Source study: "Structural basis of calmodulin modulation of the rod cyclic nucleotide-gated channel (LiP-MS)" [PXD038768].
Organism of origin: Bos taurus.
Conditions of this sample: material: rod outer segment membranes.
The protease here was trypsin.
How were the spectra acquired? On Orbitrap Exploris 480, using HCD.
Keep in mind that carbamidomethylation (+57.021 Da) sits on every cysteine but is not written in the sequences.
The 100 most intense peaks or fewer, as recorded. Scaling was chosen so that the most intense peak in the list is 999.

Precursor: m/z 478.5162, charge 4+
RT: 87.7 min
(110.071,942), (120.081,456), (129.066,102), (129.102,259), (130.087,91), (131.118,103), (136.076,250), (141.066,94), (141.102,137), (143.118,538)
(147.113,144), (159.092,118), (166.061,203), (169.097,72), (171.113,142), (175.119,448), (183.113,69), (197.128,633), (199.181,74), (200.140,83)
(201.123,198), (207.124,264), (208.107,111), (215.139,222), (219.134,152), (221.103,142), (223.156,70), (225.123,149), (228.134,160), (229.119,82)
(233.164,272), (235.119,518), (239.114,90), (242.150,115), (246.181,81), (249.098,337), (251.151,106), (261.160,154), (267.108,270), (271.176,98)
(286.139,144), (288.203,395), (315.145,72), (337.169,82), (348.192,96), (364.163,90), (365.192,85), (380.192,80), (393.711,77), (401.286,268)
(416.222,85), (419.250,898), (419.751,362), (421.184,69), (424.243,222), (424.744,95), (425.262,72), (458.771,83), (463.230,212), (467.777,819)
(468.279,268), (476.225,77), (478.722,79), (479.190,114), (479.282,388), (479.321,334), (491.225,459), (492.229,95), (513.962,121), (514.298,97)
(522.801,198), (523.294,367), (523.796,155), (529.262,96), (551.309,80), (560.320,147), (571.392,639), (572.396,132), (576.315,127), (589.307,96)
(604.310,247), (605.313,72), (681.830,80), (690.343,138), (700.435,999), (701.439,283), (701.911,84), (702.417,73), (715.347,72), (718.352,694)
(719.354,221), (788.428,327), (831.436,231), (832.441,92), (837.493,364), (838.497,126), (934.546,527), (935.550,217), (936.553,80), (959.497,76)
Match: ELEHLNLQPHEGLLLR (prob. 0.99)
Modifications: none; Precursor error: -0.9 ppm; Share of listed intensity explained: 68%; Cleavages seen: 9 of 15; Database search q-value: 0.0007; Precursor neutral mass: 1910.036 Da; Cleavage: one end was not made by the enzyme
Peaks accounted for:
m/z 110.071: immonium H
m/z 143.118: internal-GL-CO
m/z 171.113: internal-GL
m/z 175.119: y1+
m/z 200.140: internal-LN-CO
m/z 207.124: internal-PH-CO
m/z 215.139: a2+
m/z 223.156: internal-HL-CO
m/z 225.123: b2-H2O+
m/z 228.134: internal-LN
m/z 235.119: internal-PH
m/z 239.114: internal-EH-CO
m/z 242.150: internal-LQ
m/z 249.098: internal-EH-H2O
m/z 251.151: internal-HL
m/z 267.108: internal-EH
m/z 271.176: y2-NH3+
m/z 288.203: y2+
m/z 364.163: internal-PHE
m/z 365.192: internal-HLN
m/z 380.192: internal-LEH
m/z 401.286: y3+
m/z 416.222: b7-H2O++
m/z 419.250: y7++
m/z 419.751: y7++ M+1
m/z 421.184: internal-PHEG
m/z 458.771: y8-H2O++
m/z 467.777: y8++
m/z 468.279: y8++ M+1
m/z 491.225: b4-H2O+
m/z 492.229: b4-H2O+ M+1
m/z 513.962: y13+++
m/z 514.298: y13+++ M+1
m/z 522.801: y9-H2O++
m/z 523.294: y9-NH3++
m/z 523.796: y9-NH3++ M+1
m/z 571.392: y5+
m/z 572.396: y5+ M+1
m/z 604.310: b5-H2O+
m/z 605.313: b5-H2O+ M+1
m/z 690.343: b12-H2O++
m/z 700.435: y6+
m/z 701.439: y6+ M+1
m/z 701.911: y12++
m/z 702.417: y12++ M+1
m/z 718.352: b6-H2O+
m/z 719.354: b6-H2O+ M+1
m/z 831.436: b7-H2O+
m/z 832.441: b7-H2O+ M+1
m/z 837.493: y7+
m/z 838.497: y7+ M+1
m/z 934.546: y8+
m/z 935.550: y8+ M+1
m/z 936.553: y8+ M+2
m/z 959.497: b8-H2O+